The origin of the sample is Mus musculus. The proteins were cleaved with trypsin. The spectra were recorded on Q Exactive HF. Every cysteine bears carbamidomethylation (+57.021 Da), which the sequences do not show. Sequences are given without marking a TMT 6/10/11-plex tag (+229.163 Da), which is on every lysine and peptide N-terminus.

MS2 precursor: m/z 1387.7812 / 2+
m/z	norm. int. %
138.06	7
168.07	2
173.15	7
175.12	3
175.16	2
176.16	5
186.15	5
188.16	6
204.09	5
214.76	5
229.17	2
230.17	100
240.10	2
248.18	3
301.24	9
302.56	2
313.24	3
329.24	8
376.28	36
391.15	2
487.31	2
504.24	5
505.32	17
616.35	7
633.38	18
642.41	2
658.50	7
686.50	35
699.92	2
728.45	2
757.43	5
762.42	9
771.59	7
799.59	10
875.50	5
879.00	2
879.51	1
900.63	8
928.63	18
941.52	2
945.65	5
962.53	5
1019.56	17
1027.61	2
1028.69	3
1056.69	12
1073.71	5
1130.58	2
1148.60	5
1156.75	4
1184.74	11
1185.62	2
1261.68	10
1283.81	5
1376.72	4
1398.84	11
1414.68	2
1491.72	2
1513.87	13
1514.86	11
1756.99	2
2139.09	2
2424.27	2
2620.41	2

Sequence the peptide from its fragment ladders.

A neutral mass of 2773.548 Da follows from the precursor at m/z 1387.7812 with charge 2+.

y ions: C-terminus first, starting mass water plus a proton (19.018):
y1 376.28: +357.26 = K(+229.16)
y2 505.32: +129.04 = E
y3 633.38: +128.06 = Q
y4 762.42: +129.04 = E
y5 875.50: +113.08 = L/I
y6 962.53: +87.03 = S
y7 1019.56: +57.03 = G
y8 1148.60: +129.04 = E
y9 1261.68: +113.08 = L/I
y10 1376.72: +115.04 = D
Last y ion to MH+: 1397.84 = residues left unassigned

b series, reading in from the N-terminus, initial value a proton (1.007):
b1 329.24: +328.23 = V with the terminal +229.16
b2 686.50: +357.26 = K(+229.16)
b3 799.59: +113.09 = L/I
b4 928.63: +129.04 = E
b5 1056.69: +128.06 = Q
b6 1184.74: +128.05 = Q
b7 1283.81: +99.07 = V
b8 1398.84: +115.03 = D
b9 1513.87: +115.03 = D

Match: VKLEQQVDDLEGSLEQEK, calculated mass 2773.532 Da. Caveat: nothing in these steps tells L from I.

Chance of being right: 99%
Marked peaks: 230.17 [intact tag], 301.24 [a1], 329.24 [b1], 376.28 [y1], 487.31 [y2-H2O], 505.32 [y2], 616.35 [y3-NH3], 633.38 [y3], 658.50 [a2], 686.50 [b2], 728.45 [int(KLEQ)], 757.43 [b9²⁺], 762.42 [y4], 771.59 [a3], 799.59 [b3], 875.50 [y5], 900.63 [a4], 928.63 [b4], 941.52 [b13-H2O²⁺], 962.53 [y6], 1019.56 [y7], 1028.69 [a5], 1056.69 [b5], 1130.58 [y8-H2O], 1148.60 [y8], 1156.75 [a6], 1184.74 [b6], 1261.68 [y9], 1283.81 [b7], 1376.72 [y10], 1398.84 [b8], 1513.87 [b9]